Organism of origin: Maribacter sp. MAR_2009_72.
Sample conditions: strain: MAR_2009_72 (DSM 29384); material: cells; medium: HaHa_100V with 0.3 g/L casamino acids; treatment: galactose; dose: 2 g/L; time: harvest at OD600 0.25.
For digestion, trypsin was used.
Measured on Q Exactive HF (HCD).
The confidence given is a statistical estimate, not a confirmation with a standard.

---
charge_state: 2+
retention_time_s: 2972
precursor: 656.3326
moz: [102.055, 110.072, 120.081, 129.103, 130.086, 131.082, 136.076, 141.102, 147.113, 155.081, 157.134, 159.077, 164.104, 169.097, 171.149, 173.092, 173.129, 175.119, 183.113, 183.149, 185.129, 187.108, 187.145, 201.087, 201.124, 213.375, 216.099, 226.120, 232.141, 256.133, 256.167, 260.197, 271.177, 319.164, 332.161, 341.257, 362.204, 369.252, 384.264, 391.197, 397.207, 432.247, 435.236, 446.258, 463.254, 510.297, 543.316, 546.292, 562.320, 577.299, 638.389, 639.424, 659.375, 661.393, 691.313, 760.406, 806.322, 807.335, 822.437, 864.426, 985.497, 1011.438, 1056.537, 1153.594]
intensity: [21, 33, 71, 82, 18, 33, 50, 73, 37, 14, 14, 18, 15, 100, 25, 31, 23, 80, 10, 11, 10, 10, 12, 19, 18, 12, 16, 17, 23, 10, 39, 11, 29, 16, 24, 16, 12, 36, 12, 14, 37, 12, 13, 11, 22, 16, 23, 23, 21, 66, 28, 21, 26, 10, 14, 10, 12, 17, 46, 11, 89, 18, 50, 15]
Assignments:
129.103 → y1-18
130.086 → y1-17
131.082 → a2
136.076 → Y immonium
147.113 → y1
159.077 → b2
256.133 → b3
319.164 → y3
332.161 → internal PAY
391.197 → internal YLN
432.247 → y4
546.292 → y5
577.299 → y10(2+)
659.375 → y6
822.437 → y7
985.497 → y8
1056.537 → y9
1153.594 → y10
Peptide call: SAPAYYLNLGDK
Estimated probability: 99%
Could also be: none found
PTMs: none
Elemental formula: C60H90N14O19
Precursor error: -0.0 ppm
Cleavages seen: 9 of 11
Measured neutral mass: 1310.651 Da